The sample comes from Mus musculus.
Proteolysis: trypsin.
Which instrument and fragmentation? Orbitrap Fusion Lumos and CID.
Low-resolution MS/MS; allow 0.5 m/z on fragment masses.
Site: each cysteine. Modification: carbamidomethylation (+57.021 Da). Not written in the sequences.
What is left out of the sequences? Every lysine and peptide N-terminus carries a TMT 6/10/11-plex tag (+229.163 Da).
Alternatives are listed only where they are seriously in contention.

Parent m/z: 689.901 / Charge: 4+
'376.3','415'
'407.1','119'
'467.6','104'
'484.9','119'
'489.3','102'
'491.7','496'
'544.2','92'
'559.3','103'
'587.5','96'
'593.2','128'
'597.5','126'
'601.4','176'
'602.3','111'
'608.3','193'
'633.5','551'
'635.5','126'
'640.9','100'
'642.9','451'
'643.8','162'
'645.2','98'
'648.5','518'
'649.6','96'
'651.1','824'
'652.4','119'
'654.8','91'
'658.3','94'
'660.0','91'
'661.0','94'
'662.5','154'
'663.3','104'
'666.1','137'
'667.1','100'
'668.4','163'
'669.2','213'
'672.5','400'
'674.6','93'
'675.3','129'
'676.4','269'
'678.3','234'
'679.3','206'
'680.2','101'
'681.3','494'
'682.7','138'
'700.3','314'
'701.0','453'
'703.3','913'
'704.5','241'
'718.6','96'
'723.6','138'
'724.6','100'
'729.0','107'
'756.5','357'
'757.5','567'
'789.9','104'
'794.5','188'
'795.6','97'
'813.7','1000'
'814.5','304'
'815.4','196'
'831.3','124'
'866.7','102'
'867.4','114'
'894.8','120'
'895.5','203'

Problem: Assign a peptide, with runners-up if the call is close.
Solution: KVTEGLVDVILYHQPDDK [0.99]

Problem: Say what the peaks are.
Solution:
376.3	y1
703.3	y4
831.3	y5
729.0	y10 2+
587.5	b1
651.1	b8 2+
700.3	b9 2+
757.5	b10 2+
813.7	b11 2+
642.9	b13 3+
704.5	y4 isotope

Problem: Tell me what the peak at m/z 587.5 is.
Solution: m/z: 587.5 | Ion: b1 | Description: the first residue (K), charge 1+

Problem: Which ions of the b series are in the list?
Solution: b1, b8, b9, b10, b11 and b13.

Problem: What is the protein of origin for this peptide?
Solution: Heterogeneous nuclear ribonucleoprotein Q (Hnrnpr, Q8VHM5), residues 268 to 285.

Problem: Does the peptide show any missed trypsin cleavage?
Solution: Yes: after K1 (1 in all).